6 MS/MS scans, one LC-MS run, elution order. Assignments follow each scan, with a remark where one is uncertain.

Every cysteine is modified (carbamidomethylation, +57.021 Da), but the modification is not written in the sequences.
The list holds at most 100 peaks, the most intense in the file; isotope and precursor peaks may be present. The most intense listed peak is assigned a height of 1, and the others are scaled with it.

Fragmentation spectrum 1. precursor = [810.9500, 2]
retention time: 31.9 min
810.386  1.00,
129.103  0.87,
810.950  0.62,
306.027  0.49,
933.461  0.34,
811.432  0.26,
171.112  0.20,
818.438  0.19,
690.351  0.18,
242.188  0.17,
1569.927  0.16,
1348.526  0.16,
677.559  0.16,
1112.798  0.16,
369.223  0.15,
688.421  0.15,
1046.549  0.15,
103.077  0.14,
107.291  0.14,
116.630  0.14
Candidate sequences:
  KILGYIN[Deamidated]TGKQEGAK	90%
Formula: C72H121N19O23 | Measured neutral mass: 1619.885 Da
Identified fragments: 129.103: y1-H2O+ | 242.188: b2+ | 690.351: y13++ | 810.950: prec++ | 818.438: y8+ | 933.461: y9+ | 1046.549: y10+

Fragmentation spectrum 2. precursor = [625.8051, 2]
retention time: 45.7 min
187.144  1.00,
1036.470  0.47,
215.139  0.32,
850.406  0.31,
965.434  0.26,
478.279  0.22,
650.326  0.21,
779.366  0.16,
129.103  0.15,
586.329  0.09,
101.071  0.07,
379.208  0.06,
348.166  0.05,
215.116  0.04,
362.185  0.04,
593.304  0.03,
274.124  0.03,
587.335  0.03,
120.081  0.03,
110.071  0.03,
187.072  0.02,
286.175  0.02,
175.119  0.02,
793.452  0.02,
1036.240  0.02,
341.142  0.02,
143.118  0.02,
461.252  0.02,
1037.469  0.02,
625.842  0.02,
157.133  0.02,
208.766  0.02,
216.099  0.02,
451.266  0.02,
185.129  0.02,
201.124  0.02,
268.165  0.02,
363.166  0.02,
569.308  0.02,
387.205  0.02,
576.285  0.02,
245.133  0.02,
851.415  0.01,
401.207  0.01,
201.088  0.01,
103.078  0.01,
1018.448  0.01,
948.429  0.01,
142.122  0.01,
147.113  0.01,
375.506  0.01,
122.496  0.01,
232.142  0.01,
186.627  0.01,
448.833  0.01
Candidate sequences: unidentified
Measured neutral mass: 1249.596 Da

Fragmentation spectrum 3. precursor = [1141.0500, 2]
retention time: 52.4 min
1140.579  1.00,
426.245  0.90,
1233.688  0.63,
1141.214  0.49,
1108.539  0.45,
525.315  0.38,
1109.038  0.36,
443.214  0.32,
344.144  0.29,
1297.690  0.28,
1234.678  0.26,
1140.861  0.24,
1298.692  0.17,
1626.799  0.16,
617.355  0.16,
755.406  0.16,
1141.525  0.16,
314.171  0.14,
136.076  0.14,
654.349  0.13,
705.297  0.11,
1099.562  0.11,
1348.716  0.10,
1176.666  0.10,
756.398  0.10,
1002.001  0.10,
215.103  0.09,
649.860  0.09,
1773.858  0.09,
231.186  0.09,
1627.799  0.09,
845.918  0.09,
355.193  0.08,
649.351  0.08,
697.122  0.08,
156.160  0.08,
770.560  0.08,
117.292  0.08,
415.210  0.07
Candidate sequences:
  VDVEFDYDGPLM[Oxidation]KTEVPGPR with an M+1 precursor	98%
Formula: C101H154N24O34S | Measured neutral mass: 2280.085 Da (M+1 peak)
Identified fragments: 136.076: immonium Y | 215.103: b2+ | 314.171: b3+ | 344.144: internal DVE | 426.245: y4+ | 443.214: b4+ | 525.315: y5+ | 617.355: y12-CH4SO++ | 649.351: y12++ | 654.349: y6+ | 705.297: b6+ | 755.406: y7+ | 845.918: y15++ | 1233.688: y12-CH4SO+ | 1297.690: y12+ | 1298.692: y12+ M+1 | 1348.716: y13-CH4SO+

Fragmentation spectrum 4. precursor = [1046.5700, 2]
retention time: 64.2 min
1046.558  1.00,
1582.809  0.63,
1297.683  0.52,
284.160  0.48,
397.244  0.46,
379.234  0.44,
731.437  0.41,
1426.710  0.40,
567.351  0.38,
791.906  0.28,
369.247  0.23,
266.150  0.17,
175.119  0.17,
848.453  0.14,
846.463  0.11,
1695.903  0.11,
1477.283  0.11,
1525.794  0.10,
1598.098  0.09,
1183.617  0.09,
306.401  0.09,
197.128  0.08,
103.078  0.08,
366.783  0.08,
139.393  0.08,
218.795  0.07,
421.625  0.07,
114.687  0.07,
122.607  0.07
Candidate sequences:
  [Delta:H(2)C(2)]-VASLIGVEGGHSIDSSLGVLR	90%
Measured neutral mass: 2091.125 Da
Identified fragments: 175.119: y1+ | 197.128: b2+ | 266.150: b3-H2O+ | 284.160: b3+ | 369.247: a4+ | 379.234: b4-H2O+ | 397.244: b4+ | 567.351: b6+ | 731.437: y7+ | 791.906: y16++ | 846.463: y8+ | 848.453: y17++ | 1297.683: y13+ | 1426.710: y14+ | 1525.794: y15+ | 1582.809: y16+ | 1695.903: y17+

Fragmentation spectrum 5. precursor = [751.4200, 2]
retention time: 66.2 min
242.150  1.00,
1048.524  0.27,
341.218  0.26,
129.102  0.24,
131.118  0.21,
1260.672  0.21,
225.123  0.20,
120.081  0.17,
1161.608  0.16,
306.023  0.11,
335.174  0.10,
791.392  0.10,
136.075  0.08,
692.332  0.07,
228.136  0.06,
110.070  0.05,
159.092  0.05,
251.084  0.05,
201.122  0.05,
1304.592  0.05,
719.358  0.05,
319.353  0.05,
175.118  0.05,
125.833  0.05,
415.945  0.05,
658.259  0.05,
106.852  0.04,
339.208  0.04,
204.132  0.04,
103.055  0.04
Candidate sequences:
  IQVLGSLVS[Formyl]LEMGK	85%
  another sequence or form	15%
Formula: C66H116N16O21S | Measured neutral mass: 1500.825 Da
Identified fragments: 129.102: y1-H2O+ | 201.122: internal SL | 204.132: y2+ | 225.123: b2-NH3+ | 242.150: b2+ | 335.174: y3+ | 341.218: b3+ | 692.332: y6+ | 791.392: y7+ | 1048.524: y10+ | 1161.608: y11+ | 1260.672: y12+

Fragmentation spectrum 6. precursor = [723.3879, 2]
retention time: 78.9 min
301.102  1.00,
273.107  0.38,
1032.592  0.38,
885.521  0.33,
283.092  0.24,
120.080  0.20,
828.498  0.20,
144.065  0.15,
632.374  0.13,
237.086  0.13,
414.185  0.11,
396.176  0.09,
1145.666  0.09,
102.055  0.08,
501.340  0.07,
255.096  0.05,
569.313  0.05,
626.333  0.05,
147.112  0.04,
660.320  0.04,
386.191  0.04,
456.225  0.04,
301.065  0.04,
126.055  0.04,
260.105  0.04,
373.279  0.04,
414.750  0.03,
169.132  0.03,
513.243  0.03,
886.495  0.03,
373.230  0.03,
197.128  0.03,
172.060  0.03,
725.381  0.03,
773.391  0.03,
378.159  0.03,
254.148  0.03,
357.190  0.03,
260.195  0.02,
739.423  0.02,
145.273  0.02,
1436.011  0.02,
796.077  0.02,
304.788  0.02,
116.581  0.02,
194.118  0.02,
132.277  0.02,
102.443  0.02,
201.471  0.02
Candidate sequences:
  [Acetyl]-EEIFGPVMQILK	85%
  another sequence or form	15%
Formula: C67H108N14O19S | Measured neutral mass: 1444.761 Da
Identified fragments: 102.055: immonium E | 120.080: immonium F | 144.065: a1+ | 147.112: y1+ | 169.132: internal PV-CO | 172.060: b1+ | 197.128: internal PV | 254.148: internal GPV | 260.105: internal MQ | 260.195: y2+ | 273.107: a2+ | 283.092: b2-H2O+ | 301.102: b2+ | 373.279: y3+ | 386.191: a3+ | 396.176: b3-H2O+ | 414.185: b3+ | 414.750: y7++ | 456.225: internal PVMQ | 501.340: y4+ | 569.313: internal PVMQI | 632.374: y5+ | 828.498: y7+ | 885.521: y8+ | 1032.592: y9+ | 1145.666: y10+

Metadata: The sample was taken from Homo sapiens. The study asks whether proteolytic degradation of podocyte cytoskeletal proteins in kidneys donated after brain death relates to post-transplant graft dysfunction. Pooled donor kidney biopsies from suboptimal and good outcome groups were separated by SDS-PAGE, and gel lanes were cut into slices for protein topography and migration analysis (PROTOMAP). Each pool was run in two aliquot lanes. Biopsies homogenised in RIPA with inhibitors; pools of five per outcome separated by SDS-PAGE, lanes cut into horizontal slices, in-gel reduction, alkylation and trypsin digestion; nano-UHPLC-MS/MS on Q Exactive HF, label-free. Recorded for this sample: run type: fraction series; material: kidney cortex biopsy, pooled; fraction: gel slice 13. Proteolysis was carried out with trypsin. What were the spectra measured on? Q Exactive HF.